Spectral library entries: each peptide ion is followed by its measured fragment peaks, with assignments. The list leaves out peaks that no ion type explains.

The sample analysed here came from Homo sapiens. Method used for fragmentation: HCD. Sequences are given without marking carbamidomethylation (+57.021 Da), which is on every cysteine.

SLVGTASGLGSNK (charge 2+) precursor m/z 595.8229
129.103	82	y1-18
147.113	26	y1
157.098	24	int(VG)
171.113	16	int(GL)
173.129	999	a2
201.123	859	b2
240.135	18	int(VGT-18)
244.129	24	y2-17
258.145	30	int(VGT)
261.155	62	y2
282.180	19	b3-18
300.192	76	b3
348.186	58	y3
357.213	24	b4
387.197	15	y4-18
405.208	184	y4
408.714	70	y9-18^2+
437.225	106	y10-18^2+
440.247	23	b5-18
458.264	16	b5
486.759	157	y11-18^2+
495.764	53	y11^2+
518.292	59	y5
575.317	186	y6
644.334	15	y7-18
645.318	19	y7-17
662.346	344	y7
733.382	295	y8
834.430	153	y9
873.447	181	y10-18
891.453	866	y10
972.509	82	y11-18
990.520	349	y11
Confidence: secure

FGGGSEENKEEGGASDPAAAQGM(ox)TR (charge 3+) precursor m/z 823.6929
120.081	258	immonium F
141.103	112	int(PA-28)
169.098	179	int(PA)
175.119	22	y1
177.103	26	a2
205.098	156	b2
240.135	130	int(PAA)
262.120	44	b3
276.166	35	y2
284.124	41	int(DPA)
311.171	43	int(PAAA)
331.124	28	int(GGSE)
416.224	41	y4-64
427.730	103	y9-64^2+
439.229	36	int(PAAAQ)
459.728	973	y9^2+
480.224	316	y4
544.283	115	y5-64
608.286	325	y5
615.321	172	y6-64
662.294	30	y6-17
675.286	114	b14^2+
679.320	552	y6
686.362	245	y7-64
750.359	502	y7
757.402	42	y8-64
767.310	121	b16-18^2+
767.813	129	b16-18^2+ 13C
776.315	294	b16^2+
821.398	299	y8
851.360	37	b18-18^2+
851.845	36	b18-17^2+
854.451	476	y9-64
918.449	999	y9
1033.476	169	y10
1035.442	35	b10
1120.511	152	y11
1164.481	124	b11
1551.631	202	b16
Confidence: secure

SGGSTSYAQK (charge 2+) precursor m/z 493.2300
101.072	27	immonium Q
115.051	31	int(GG)
117.067	517	a2
129.103	376	y1-18
130.087	207	y1-17
136.076	60	immonium Y
145.061	999	b2
147.113	545	y1
171.077	76	int(ST-18)
184.072	76	b3-18
189.088	75	int(ST)
202.083	394	b3
251.104	23	int(SY)
257.162	85	y2-18
258.145	146	y2-17
261.121	87	a4
271.105	72	b4-18
275.172	156	y2
289.116	100	b4
340.174	67	y6-18^2+
346.209	271	y3
363.168	24	int(YAQ)
372.153	72	b5-18
412.203	92	y8-18^2+
440.713	88	y9-18^2+
484.229	78	precursor-18^2+
509.274	222	y4
596.306	518	y5
680.331	26	y6-17
697.354	509	y6
784.388	295	y7
823.396	64	y8-18
841.409	529	y8
880.420	34	y9-18
898.430	291	y9
Confidence: probable